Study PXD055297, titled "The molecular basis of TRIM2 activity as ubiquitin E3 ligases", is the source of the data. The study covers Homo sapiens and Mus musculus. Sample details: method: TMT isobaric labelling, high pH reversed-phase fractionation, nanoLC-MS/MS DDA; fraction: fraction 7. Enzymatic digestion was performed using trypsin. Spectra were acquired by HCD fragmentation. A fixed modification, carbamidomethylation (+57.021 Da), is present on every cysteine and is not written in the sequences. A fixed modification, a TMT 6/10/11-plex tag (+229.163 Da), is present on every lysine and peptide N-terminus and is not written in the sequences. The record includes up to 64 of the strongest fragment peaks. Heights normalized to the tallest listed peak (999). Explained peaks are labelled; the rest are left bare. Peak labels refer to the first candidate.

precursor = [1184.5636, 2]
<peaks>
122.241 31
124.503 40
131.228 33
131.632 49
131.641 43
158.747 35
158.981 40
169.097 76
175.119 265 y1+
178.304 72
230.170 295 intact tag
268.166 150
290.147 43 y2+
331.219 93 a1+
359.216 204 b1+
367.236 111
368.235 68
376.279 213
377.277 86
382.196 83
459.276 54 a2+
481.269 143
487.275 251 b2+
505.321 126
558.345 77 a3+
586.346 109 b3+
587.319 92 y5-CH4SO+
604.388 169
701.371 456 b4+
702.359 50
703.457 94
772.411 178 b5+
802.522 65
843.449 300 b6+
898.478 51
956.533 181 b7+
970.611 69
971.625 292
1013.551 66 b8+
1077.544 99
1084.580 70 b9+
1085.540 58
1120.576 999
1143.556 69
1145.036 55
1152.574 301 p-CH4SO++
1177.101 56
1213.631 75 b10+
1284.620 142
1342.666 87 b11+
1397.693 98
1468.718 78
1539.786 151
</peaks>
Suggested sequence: EQVDAALGAEEM(+15.99)VEM(+15.99)LTDR (99%)
PTMs: oxidation on M12 and oxidation on M15 | Formula: C94[13C]4H163N24[15N]O38S2 | Calculated mass: 2367.1137 Da | Explained intensity: 44% | Bonds covered: 13 of 18 | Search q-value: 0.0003 | Neutral mass: 2367.113 Da | Order not fixed by the main ion series: M12-T17